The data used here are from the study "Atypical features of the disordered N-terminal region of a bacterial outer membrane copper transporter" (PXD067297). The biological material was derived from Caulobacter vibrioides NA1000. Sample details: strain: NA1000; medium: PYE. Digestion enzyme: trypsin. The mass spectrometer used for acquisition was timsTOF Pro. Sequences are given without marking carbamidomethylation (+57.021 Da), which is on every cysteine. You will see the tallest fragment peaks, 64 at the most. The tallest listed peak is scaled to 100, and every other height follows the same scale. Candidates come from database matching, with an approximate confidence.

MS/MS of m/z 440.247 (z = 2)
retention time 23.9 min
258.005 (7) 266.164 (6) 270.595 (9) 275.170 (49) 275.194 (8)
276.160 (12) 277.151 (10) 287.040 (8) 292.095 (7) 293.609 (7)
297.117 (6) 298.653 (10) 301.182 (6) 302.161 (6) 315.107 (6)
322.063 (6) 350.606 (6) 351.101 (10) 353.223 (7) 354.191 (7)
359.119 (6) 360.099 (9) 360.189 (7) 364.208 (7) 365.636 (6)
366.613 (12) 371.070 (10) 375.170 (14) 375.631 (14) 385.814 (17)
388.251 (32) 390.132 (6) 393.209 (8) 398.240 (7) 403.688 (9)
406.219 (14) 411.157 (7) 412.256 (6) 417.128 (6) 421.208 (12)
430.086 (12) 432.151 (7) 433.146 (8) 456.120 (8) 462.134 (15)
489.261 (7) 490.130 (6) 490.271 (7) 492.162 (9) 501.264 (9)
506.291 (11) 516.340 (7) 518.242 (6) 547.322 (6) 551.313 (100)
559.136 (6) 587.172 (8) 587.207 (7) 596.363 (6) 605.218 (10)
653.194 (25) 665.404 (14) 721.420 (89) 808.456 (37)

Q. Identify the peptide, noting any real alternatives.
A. ASGLYIAGK
Probability: 98%
Close rivals: none found

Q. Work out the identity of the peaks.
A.
y5 551.313
y7 721.420
y3 275.170
y8 808.456
y4 388.251
int. SGLY 421.208
y5 2+ 276.160

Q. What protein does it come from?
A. Isoaspartyl peptidase (CCNA_00096, A0A0H3C578), residues 59 to 67.

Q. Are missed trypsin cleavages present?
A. Missed cleavages: none.